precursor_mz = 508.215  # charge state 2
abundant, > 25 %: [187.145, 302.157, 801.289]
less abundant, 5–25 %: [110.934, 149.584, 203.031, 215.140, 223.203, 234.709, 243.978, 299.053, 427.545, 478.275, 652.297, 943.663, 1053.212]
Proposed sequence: TLC(+45.99)C(+45.99)ATVGR (prob. 90%)
Modified residues: methylthio (MMTS) blocking on C3 and methylthio (MMTS) blocking on C4; Theoretical neutral mass: 1014.4119 Da; Share of listed intensity explained: 57%; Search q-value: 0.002; From protein: Fibrillin-1 (Fbn1, Q61554); Location: 207-215; Protein's organism: Mus musculus; Stretches of unproven order: T1-L2, C4-R9
Peak identities: 187.145 -> a2+, 215.140 -> b2+, 652.297 -> y6+, 801.289 -> y7+

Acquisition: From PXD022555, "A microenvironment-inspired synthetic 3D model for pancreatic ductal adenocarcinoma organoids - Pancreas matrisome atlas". The material is from Mus musculus. Conditions of this sample: strain: C57BL/6; material: pancreas; health: normal; extract: extracellular matrix proteins. Peptides were generated by digestion with trypsin. Instrument: Q Exactive HF-X.